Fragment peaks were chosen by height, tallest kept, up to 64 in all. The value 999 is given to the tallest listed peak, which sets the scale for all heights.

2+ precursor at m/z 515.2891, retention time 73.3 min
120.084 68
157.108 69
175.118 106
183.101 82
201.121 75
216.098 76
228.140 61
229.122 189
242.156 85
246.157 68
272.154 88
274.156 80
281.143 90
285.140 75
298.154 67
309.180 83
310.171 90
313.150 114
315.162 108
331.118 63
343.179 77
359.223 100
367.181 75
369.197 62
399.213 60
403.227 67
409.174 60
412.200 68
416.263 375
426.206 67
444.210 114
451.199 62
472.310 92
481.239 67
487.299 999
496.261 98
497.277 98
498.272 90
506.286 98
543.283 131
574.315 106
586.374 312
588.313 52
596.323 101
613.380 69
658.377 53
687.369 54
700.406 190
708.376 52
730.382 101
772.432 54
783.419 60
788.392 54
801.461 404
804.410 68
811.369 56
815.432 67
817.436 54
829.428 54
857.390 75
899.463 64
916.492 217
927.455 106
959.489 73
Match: LDTNVAGLAR 99%
Mods: none | Chemical formula: C43H76N14O15 | Matched intensity: 50% | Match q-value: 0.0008 | Neutral mass: 1028.564 Da
Assigned peaks:
y1-H2O: 157.108
y1: 175.118
a2: 201.121
internal TN: 216.098
b2: 229.122
y2: 246.157
y4: 416.263
b4-H2O: 426.206
b4: 444.210
y5: 487.299
p-H2O²⁺: 506.286
b5: 543.283
y6: 586.374
y7: 700.406
y8: 801.461
y9-NH3: 899.463
y9: 916.492

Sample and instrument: Recorded for this sample: organism: marine sediment microbial community; material: marine sediment proteome. The digestion used trypsin. MS used: TripleTOF 5600.